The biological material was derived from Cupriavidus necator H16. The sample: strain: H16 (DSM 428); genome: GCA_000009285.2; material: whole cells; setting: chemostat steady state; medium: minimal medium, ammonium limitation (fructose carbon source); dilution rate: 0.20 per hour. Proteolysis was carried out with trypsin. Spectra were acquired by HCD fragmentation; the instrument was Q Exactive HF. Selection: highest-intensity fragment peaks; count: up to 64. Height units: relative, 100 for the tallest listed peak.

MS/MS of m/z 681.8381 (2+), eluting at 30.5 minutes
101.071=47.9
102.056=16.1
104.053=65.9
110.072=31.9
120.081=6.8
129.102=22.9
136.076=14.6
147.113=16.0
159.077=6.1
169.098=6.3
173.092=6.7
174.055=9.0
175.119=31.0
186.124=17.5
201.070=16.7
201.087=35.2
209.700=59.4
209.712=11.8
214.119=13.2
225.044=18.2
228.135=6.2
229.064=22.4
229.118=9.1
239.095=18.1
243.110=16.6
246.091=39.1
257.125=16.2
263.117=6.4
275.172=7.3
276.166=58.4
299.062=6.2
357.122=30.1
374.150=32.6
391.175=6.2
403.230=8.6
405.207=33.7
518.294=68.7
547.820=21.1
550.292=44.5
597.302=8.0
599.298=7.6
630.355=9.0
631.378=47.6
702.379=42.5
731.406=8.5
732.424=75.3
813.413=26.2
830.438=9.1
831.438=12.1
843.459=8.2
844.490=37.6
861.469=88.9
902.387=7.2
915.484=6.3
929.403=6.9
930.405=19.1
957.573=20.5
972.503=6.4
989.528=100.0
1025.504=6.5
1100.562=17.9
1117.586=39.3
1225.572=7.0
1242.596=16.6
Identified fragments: {"imm. Q": 101.071, "imm. E": 102.056, "imm. M": 104.053, "y1": 175.119, "b2-NH3": 229.064, "internal NQ": 243.110, "b2": 246.091, "internal QQ": 257.125, "y2": 276.166, "b3-NH3": 357.122, "b3": 374.150, "y3": 405.207, "y4": 518.294, "y9-H2O²⁺": 550.292, "y5": 631.378, "y6": 732.424, "y7-H2O": 843.459, "y7": 861.469, "y8-NH3": 972.503, "y8": 989.528, "y9-NH3": 1100.562, "y9": 1117.586}
Leading candidate: MNQQETILETR
Confidence: 99%
From protein: ABC transporter ATP-binding protein (H16_A3662, Q0K5K2)
Position in protein: 1-11
Measured neutral mass: 1361.662 Da